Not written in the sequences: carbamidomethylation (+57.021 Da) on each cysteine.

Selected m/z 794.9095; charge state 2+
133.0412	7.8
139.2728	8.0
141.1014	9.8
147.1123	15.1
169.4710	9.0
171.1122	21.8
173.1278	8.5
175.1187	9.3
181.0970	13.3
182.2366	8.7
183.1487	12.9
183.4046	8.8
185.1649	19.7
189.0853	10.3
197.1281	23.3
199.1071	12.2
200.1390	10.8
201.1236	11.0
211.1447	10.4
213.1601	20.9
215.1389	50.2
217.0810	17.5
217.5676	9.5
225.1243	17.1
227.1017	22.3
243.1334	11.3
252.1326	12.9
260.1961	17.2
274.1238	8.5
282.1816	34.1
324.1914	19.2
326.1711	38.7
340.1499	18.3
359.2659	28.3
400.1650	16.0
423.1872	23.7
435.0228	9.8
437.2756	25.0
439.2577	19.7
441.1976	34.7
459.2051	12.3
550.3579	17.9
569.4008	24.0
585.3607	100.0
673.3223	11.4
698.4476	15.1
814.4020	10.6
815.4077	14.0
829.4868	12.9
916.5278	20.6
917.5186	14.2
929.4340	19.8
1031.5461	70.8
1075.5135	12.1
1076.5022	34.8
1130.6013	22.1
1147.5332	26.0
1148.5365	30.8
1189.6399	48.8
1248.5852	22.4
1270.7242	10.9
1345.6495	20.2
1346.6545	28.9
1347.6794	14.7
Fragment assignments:
- y1, 147.1123
- y2, 260.1961
- y3, 359.2659
- y5, 585.3607
- y6, 698.4476
- y7, 829.4868
- y8, 916.5278
- y9, 1031.5461
- y10, 1130.6013
- b2, 243.1334
- b4, 459.2051
- b2-H2O, 225.1243
- b3-H2O, 340.1499
- b4-H2O, 441.1976
- a2, 215.1389
- internal-PEV, 326.1711
- internal-IPEV, 439.2577
Match: ELDTVDSMIPEVIK
Reliability: 0.99
PTMs: none
Elemental formula: C69H117N15O25S
Monoisotopic mass: 1587.8066 Da
Backbone bonds with an ion: 10 of 13
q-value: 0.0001
Protein: Multidrug resistance-associated protein 1 (ABCC1, P33527)
Location: 1079-1092
Neutral mass: 1587.804 Da
Probably mixed in: ELPTAFDYVEFTR [z=2] - y1 175.1187, y7 929.4340, y8 1076.5022, y10 1248.5852, y11 1345.6495

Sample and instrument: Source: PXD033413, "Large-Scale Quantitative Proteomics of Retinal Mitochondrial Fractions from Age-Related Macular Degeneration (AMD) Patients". The sample material stems from Homo sapiens. Protease used: trypsin. Which instrument? Orbitrap Fusion Lumos.